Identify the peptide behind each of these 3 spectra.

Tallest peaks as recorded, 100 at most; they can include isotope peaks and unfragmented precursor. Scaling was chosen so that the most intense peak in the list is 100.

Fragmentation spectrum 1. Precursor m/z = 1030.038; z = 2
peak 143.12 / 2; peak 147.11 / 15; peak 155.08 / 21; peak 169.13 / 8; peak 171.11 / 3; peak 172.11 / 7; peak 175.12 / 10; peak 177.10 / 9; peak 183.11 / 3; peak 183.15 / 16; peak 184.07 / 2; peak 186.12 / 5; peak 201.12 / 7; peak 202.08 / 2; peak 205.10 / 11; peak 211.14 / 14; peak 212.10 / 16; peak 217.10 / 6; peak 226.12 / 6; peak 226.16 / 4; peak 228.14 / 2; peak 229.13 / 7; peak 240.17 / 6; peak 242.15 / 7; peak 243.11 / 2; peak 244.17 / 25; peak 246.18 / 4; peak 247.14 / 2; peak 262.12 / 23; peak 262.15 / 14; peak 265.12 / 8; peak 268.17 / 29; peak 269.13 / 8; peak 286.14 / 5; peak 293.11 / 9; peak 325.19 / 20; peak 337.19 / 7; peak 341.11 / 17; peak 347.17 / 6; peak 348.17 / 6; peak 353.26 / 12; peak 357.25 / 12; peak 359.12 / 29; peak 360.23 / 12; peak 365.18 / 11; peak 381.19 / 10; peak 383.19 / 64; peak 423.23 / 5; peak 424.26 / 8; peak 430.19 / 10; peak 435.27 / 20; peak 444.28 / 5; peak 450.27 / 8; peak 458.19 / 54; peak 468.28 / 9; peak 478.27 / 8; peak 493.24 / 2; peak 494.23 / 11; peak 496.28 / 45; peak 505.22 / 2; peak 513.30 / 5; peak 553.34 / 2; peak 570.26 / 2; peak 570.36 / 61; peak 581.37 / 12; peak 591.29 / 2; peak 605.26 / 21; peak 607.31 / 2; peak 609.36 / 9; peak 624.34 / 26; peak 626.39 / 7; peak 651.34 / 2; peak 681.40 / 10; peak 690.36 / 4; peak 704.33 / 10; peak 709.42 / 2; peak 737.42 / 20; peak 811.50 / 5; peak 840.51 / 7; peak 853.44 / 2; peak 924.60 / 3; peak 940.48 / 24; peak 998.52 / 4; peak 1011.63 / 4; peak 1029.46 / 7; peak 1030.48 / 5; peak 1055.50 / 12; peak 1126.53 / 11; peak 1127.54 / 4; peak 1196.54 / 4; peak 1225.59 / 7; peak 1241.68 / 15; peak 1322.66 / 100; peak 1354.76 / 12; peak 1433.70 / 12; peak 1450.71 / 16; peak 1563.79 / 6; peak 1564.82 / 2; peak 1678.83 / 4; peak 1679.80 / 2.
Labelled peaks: 175.12 y1, 183.15 a2, 211.14 b2, 240.17 a3, 268.17 b3, 286.14 int. GLD, 325.19 int. QPV, 383.19 int. PGLD, 435.27 y3, 468.28 a5, 478.27 b5-H2O, 496.28 b5, 581.37 a6, 609.36 b6, 624.34 int. PGLDIQ, 651.34 y5, 709.42 a7, 737.42 b7, 853.44 y7, 940.48 y8, 1055.50 y9, 1126.53 y10, 1225.59 y11, 1322.66 y12, 1433.70 y13-NH3, 1450.71 y13, 1563.79 y14, 1678.83 y15
Proposed peptide: IPGLDIQPVADSTTTDLFR
Confidence: 99%

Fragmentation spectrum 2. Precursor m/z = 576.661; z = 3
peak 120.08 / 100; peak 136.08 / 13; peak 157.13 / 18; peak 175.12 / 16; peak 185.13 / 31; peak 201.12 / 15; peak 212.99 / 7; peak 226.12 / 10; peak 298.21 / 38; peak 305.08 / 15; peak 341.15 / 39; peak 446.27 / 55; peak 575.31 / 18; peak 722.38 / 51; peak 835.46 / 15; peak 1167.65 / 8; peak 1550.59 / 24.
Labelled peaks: 120.08 imm. F, 157.13 a2, 175.12 y1, 185.13 b2, 226.12 int. PQ, 298.21 b3, 341.15 int. PQD, 446.27 y4, 722.38 y6, 835.46 y7
Proposed peptide: LAIIPQDAALFEGTIR
Confidence: 90%

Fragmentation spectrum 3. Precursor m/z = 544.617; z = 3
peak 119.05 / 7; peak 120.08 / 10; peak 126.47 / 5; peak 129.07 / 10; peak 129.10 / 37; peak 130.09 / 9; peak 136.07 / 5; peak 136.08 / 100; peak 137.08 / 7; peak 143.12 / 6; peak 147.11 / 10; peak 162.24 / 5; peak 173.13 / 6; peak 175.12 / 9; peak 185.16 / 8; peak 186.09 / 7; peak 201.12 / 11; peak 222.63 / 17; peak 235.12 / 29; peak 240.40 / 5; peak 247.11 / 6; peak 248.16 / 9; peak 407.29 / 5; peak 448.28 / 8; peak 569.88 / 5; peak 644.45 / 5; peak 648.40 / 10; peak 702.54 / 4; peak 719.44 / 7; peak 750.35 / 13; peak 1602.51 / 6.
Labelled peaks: 129.07 int. GA, 129.10 y1-H2O, 130.09 y1-NH3, 136.08 imm. Y, 137.08 imm. Y isotope, 147.11 y1, 173.13 int. TV-CO, 186.09 int. GQ, 201.12 int. TV, 235.12 b2, 248.16 y2, 448.28 y4, 648.40 y6, 719.44 y7, 750.35 b8
Proposed peptide: HPTTGAGQYATVSLTK
Confidence: 90%

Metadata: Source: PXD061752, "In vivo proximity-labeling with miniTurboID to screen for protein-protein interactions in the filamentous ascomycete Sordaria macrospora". In terms of species, the sample is from Sordaria macrospora. Mycelium grown 3 days in BMM, biotin pulse; lysis, Strep-Tactin affinity capture of biotinylated proteins, SDS-PAGE, in-gel trypsin digestion, C18 StageTips; nanoLC C18 on Q Exactive HF, data-dependent top10 HCD; MaxQuant LFQ. Proteolysis was carried out with trypsin. The data come from Q Exactive HF. The peak lists were processed by MaxQuant, which moves fragments of known charge to their 1+ m/z.